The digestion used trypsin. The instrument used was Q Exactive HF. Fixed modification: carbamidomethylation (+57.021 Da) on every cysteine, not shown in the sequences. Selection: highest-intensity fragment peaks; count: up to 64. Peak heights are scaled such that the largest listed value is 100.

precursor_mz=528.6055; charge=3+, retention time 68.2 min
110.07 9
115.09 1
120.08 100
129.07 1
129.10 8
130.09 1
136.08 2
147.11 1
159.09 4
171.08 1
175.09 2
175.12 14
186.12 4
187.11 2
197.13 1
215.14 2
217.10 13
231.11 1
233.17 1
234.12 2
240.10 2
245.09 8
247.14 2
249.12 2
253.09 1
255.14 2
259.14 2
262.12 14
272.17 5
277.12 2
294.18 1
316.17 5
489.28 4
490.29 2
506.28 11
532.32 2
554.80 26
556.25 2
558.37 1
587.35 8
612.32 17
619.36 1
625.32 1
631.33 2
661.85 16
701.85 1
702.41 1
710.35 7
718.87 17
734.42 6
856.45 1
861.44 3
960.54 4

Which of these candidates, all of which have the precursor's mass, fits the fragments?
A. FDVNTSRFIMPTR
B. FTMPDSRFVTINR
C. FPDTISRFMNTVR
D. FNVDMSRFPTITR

Answer: D

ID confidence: confident, 99%
Peak annotations:
* 120.08 = F immonium
* 175.12 = y1
* 186.12 = y3-H2O^2+
* 197.13 = internal-TI-H2O
* 215.14 = internal-TI
* 234.12 = a2
* 245.09 = b2-NH3
* 259.14 = y2-NH3
* 262.12 = b2
* 294.18 = y5^2+
* 489.28 = y8^2+
* 490.29 = y4
* 554.80 = y9^2+
* 587.35 = y5
* 612.32 = y10^2+
* 661.85 = y11^2+
* 710.35 = y12-NH3^2+
* 718.87 = y12^2+
* 734.42 = y6
* 960.54 = y8-NH3